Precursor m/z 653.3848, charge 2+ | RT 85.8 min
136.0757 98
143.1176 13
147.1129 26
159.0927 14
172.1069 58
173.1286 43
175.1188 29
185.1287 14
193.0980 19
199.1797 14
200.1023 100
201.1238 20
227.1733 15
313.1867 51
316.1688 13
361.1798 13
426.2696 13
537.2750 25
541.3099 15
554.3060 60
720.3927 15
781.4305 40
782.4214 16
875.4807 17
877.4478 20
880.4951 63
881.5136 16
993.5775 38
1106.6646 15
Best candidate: [+57.0215]-AALIVNLPGQPR, likely, 70%; else something else, long shot, 30%
Observed mass: 1304.755 Da
Labelled peaks: 172.1069 a2, 175.1188 y1, 185.1287 internal AL, 199.1797 internal LI-CO, 200.1023 b2, 227.1733 internal LI, 313.1867 b3, 426.2696 b4, 537.2750 y5-NH3, 554.3060 y5, 781.4305 y7, 880.4951 y8, 993.5775 y9, 1106.6646 y10

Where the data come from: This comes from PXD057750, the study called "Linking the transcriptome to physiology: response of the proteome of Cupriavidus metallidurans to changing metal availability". The sample was sourced from Cupriavidus metallidurans CH34. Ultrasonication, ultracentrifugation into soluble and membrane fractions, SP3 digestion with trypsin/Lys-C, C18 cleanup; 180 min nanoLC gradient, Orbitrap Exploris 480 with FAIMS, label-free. Experimental condition: medium: Tris-buffered mineral salt medium with sodium gluconate. Enzyme: trypsin. For these measurements the instrument was Orbitrap Exploris 480 and fragmentation was done by HCD.